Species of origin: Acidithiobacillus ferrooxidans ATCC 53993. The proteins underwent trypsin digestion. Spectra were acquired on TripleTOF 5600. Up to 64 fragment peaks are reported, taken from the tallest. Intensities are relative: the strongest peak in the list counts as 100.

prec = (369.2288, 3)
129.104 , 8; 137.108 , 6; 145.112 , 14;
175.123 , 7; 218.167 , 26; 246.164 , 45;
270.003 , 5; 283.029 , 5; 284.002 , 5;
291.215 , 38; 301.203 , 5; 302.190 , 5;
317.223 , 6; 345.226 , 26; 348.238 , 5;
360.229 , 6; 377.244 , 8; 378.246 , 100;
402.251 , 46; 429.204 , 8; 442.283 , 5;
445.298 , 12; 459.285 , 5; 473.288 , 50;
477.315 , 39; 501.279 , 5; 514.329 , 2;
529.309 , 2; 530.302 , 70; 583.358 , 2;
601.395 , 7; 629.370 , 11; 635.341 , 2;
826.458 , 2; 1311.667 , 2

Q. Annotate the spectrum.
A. 291.22 -> y1 +K[iTRAQ4plex], 378.25 -> y2 +S, 477.32 -> y3 +V, 345.23 -> b2 +[iTRAQ4plex]-TV, 402.25 -> b3 +G, 473.29 -> b4 +A, 530.30 -> b5 +G, 629.37 -> b6 +V

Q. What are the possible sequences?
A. {"[iTRAQ4plex]-TVGAGVVSK[iTRAQ4plex]": "high, 99%"}

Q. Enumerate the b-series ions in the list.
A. b2, b3, b4, b5 and b6.

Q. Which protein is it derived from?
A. Elongation factor Tu (tuf, A0A179BLI9), residues 385 to 393 (not unique: other genes encoding it, 1).

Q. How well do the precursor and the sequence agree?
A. From the calculated m/z, 369.2322, an error of -9.1 ppm follows.